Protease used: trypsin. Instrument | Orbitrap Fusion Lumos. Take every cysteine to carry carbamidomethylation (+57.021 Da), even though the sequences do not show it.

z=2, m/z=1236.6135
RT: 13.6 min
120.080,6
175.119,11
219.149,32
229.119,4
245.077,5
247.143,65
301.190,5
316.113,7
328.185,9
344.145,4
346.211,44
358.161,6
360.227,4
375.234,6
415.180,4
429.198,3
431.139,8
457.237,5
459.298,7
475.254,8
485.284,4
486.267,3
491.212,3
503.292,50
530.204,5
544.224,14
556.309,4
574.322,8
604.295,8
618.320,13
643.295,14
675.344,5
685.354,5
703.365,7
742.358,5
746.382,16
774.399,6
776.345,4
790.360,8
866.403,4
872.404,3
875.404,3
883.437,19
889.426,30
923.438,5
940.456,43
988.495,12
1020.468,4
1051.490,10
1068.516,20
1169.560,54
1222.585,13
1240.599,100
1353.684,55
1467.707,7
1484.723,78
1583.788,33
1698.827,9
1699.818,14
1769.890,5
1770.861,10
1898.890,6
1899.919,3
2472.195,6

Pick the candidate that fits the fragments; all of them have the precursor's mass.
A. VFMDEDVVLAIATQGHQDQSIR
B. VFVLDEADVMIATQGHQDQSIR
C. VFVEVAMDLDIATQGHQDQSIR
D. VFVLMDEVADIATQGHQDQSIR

Answer: B (VFVLDEADVMIATQGHQDQSIR). b and y ions that find a matching peak: 12 for A, 23 for B, 16 for C and 14 for D.

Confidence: 0.99
Peak annotations:
175.119 → y1
375.234 → y3
503.292 → y4
618.320 → y5
746.382 → y6
883.437 → y7
940.456 → y8
1068.516 → y9
1169.560 → y10
1240.599 → y11
1353.684 → y12
1484.723 → y13
1583.788 → y14
1698.827 → y15
1898.890 → y17
247.143 → b2
346.211 → b3
459.298 → b4
574.322 → b5
703.365 → b6
774.399 → b7
889.426 → b8
988.495 → b9
485.284 → y4-18
486.267 → y4-17
866.403 → y7-17
923.438 → y8-17
1051.490 → y9-17
1222.585 → y11-18
1467.707 → y13-17
556.309 → b5-18
685.354 → b6-18
219.149 → a2
229.119 → internal-LD
245.077 → internal-DE
316.113 → internal-DEA
328.185 → internal-VLD
358.161 → internal-LDE
360.227 → internal-FVL
415.180 → internal-EADV
429.198 → internal-LDEA
431.139 → internal-DEAD
475.254 → internal-FVLD
120.080 → imm F
1699.818 → y15 iso1